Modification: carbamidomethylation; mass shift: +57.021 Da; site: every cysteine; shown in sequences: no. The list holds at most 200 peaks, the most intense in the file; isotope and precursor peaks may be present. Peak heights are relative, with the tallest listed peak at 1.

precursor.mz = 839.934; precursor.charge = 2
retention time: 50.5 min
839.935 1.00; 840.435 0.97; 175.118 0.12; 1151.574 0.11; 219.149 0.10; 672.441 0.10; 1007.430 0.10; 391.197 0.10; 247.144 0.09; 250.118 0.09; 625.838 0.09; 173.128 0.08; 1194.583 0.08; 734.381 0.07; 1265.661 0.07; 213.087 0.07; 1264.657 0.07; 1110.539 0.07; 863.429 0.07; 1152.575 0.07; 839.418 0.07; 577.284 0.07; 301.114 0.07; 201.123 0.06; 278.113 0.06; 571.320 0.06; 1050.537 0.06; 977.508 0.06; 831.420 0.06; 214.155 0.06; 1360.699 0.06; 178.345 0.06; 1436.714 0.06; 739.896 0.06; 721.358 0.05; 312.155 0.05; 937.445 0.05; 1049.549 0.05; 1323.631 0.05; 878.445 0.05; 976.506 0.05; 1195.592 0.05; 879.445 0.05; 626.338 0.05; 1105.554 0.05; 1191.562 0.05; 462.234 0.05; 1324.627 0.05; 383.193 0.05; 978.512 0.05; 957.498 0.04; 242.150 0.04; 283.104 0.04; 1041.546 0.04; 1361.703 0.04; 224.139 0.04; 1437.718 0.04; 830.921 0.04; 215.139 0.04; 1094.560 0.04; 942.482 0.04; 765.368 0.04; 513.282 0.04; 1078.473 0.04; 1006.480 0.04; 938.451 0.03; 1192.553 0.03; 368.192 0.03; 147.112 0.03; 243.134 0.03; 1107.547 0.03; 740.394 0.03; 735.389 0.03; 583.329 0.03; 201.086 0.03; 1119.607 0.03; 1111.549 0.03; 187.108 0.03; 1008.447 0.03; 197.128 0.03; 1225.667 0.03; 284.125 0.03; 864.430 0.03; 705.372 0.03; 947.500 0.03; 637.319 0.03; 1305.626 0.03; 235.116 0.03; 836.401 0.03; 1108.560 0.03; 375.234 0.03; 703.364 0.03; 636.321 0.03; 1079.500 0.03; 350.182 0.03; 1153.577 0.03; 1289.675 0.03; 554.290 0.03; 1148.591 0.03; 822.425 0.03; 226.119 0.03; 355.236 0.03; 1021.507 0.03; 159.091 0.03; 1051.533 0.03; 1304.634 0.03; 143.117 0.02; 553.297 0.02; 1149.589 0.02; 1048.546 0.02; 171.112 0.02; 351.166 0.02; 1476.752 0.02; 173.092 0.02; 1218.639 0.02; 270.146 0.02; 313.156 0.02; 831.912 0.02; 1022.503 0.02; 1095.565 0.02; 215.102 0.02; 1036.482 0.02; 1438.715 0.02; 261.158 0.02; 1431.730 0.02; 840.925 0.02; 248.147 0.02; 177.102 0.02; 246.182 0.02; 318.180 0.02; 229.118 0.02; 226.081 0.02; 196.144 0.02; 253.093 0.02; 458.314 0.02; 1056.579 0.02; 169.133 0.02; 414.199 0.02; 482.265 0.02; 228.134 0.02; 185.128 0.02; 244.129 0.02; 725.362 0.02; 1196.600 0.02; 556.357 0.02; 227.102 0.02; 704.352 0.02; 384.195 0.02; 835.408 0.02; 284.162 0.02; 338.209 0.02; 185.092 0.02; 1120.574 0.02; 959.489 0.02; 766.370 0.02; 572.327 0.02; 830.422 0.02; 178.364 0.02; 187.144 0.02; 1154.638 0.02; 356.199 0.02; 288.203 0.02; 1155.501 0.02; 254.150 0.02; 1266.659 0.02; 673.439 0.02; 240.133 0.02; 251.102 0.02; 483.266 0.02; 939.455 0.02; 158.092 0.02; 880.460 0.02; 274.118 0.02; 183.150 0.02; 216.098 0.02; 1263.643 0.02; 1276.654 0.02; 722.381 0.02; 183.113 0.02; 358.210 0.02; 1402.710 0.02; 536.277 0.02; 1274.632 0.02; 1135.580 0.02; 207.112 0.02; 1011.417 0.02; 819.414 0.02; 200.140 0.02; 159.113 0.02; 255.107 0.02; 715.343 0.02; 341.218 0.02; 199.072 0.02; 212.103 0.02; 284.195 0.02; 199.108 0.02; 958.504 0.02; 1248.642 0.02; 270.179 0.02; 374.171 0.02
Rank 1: AELDRFCDALISIR, probability 99%
Elemental formula: C72H119N21O23S
Calculated monoisotopic mass: 1677.8508 Da
Intensity explained: 34%
Precursor neutral mass: 1677.853 Da
What each peak is: y1-NH3+ at 158.092, a2+ at 173.092, y1+ at 175.118, b2+ at 201.086, y2+ at 288.203, y3-NH3+ at 358.210, y3+ at 375.234, y10++ at 625.838, y10++ iso1 at 626.338, y6+ at 672.441, y6+ iso1 at 673.439, b6-NH3+ at 715.343, y12++ at 739.896, y12++ iso1 at 740.394, parent-H2O++ at 830.921, parent-NH3++ at 831.420, parent++ at 839.935, parent++ iso1 at 840.435, y8+ at 947.500, b8+ at 1007.430, b9+ at 1078.473, y9+ at 1094.560, y9+ iso1 at 1095.565, b10+ at 1191.562, b11+ at 1304.634

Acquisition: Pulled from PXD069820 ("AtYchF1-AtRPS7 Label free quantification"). The sample was sourced from Arabidopsis thaliana. Conditions of this sample: material: whole seedlings; time: 11 days old. enzyme=trypsin. Note that the data were acquired on Orbitrap Fusion Lumos with HCD fragmentation.